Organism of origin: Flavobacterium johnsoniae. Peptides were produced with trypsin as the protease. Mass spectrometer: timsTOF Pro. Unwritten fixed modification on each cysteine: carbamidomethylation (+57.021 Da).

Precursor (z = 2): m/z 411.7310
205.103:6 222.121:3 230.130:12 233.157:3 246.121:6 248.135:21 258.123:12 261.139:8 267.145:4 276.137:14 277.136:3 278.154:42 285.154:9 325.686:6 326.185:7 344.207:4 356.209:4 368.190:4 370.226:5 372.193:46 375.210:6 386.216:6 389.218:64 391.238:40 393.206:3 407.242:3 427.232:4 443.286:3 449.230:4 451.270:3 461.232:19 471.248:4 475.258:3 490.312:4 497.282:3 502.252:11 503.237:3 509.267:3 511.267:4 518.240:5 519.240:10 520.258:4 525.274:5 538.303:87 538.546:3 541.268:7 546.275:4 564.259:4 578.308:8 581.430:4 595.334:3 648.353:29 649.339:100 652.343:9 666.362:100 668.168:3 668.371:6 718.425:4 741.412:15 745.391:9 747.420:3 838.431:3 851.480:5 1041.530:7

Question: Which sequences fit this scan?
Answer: GVQFLMK
Confidence in the match: very strong

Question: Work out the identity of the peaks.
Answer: 261.14 y4-NH3++, 267.15 b3-H2O+, 278.15 y2+, 285.15 b3+, 389.22 int QFL, 391.24 y3+, 520.26 int QFLM, 538.30 y4+, 649.34 y5-NH3+, 666.36 y5+

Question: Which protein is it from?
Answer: Dihydrolipoyl dehydrogenase (SAMN05444388_102205, A0A1M5IQ39), residues 95 to 101 (other genes whose proteins hold it: 1).

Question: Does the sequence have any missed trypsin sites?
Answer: No, none.